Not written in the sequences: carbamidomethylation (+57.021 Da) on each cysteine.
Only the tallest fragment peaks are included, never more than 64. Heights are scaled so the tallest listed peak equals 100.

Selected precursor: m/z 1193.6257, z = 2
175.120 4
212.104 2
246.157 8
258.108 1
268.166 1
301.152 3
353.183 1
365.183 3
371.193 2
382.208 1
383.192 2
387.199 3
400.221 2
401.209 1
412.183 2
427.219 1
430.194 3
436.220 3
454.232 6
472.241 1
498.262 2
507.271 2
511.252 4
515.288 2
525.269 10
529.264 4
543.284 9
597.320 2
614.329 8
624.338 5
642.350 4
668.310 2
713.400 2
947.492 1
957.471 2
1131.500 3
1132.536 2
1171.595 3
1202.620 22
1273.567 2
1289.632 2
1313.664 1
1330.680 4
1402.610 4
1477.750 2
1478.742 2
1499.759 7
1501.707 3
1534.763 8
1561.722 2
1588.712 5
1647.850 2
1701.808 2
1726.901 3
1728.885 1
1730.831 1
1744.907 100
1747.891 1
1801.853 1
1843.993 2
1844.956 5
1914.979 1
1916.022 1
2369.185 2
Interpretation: EIGTAAVPLGFQPSASFVGPVDAR (0.99)
Formula: C108H168N28O33; Source protein: Hypoxia sensor histidine kinase response regulator DosT (dosT2, A0ABY3Z3G6)
Peak labels: y1+ at 175.120 | y2+ at 246.157 | y6+ at 614.329 | y7+ at 713.400 | y9+ at 947.492 | y12+ at 1202.620 | y13+ at 1330.680 | y14+ at 1477.750 | y15+ at 1534.763 | y16+ at 1647.850 | y17+ at 1744.907 | y18+ at 1843.993 | b4+ at 401.209 | b5+ at 472.241 | b6+ at 543.284 | b7+ at 642.350 | y13-NH3+ at 1313.664 | y17-H2O+ at 1726.901 | b4-H2O+ at 383.192 | b5-H2O+ at 454.232 | b6-H2O+ at 525.269 | b7-H2O+ at 624.338 | a6+ at 515.288 | AVP internal at 268.166 | GTAA internal at 301.152 | y14+ M+1 at 1478.742

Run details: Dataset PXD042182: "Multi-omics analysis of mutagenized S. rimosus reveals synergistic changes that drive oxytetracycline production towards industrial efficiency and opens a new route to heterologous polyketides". Material from Streptomyces rimosus subsp. rimosus was analysed. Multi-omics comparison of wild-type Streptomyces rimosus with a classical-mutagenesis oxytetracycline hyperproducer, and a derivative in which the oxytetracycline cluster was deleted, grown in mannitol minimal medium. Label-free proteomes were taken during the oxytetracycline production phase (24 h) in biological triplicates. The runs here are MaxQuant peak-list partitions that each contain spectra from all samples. Peptides were produced with trypsin as the protease. The mass spectrometer used for acquisition was Q Exactive HF. Fragment peaks have been charge-reduced to 1+ wherever their charge could be determined.